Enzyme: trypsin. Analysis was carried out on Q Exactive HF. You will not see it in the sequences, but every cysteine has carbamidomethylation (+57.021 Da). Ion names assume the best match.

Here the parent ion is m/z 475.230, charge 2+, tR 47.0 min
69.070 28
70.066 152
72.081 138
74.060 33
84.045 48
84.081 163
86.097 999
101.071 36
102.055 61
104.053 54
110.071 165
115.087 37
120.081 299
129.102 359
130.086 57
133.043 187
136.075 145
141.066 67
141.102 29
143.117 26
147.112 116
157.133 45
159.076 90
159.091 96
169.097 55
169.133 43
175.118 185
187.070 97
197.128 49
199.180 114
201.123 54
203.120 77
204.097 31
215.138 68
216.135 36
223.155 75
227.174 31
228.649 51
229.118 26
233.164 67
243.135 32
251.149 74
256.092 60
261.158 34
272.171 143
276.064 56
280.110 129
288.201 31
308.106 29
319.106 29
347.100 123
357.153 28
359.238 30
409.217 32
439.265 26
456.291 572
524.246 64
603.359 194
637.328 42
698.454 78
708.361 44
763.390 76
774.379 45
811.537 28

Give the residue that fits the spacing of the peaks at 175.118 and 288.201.
The two peaks differ by 113.083; this matches leucine or isoleucine (L/I), residue mass 113.084.

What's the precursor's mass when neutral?
Multiplying (m/z − 1.00728) by 2 gives a neutral mass of 948.445 Da.

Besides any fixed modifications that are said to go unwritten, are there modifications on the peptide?
Modifications to report: none.

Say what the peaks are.
175.118 [y1]; 288.201 [y2]; 359.238 [y3]; 456.291 [y4]; 228.649 [y4^2]; 603.359 [y5]; 763.390 [y6]; 187.070 [b2]; 347.100 [b3]; 439.265 [y4-NH3]; 159.076 [a2]; 319.106 [a3]; 141.102 [internal PA-CO]; 169.097 [internal PA]; 276.064 [internal DC]; 280.110 [internal CF-CO]; 308.106 [internal CF]; 70.066 [Imm-P]; 86.097 [Imm-L/I]; 120.081 [Imm-F]; 133.043 [Imm-C(cam)]

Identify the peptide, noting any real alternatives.
ADCFPALR [very high]